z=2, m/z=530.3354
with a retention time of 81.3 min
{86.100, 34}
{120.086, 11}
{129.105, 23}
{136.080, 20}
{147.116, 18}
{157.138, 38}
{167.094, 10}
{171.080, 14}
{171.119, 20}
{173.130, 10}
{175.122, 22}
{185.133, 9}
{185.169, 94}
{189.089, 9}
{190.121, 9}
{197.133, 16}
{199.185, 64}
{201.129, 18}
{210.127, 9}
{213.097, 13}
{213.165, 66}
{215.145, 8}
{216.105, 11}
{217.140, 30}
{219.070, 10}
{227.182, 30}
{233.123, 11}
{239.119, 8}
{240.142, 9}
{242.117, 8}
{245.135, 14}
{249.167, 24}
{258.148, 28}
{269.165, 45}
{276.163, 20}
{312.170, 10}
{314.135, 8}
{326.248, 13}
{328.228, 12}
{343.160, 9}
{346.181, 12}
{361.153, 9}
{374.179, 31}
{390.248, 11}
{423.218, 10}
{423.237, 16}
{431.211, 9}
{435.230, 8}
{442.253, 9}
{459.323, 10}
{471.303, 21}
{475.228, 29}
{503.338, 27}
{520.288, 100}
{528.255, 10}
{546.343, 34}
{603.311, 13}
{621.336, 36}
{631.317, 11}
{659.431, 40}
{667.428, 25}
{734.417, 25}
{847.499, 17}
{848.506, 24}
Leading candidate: VILITPFEK
P(correct): 99%
Also possible: none found
Theoretical neutral mass: 1058.6376 Da
Precursor error: +17.6 ppm
Share of listed intensity explained: 43%
Labelled peaks: 86.100 (imm L/I), 120.086 (imm F), 129.105 (y1-H2O), 147.116 (y1), 185.169 (a2), 213.165 (b2), 258.148 (y2-H2O), 276.163 (y2), 326.248 (b3), 328.228 (internal LIT), 346.181 (internal TPF), 374.179 (internal PFE), 423.218 (y3), 475.228 (internal TPFE), 520.288 (y4), 603.311 (y5-H2O), 621.336 (y5), 734.417 (y6), 847.499 (y7)

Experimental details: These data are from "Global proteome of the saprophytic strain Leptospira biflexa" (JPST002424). The sample: organism: Leptospira biflexa; strain: serovar Patoc strain Patoc 1 (Paris); fraction: gel section 9. Enzymatic digestion was performed using trypsin. The instrument was Q Exactive.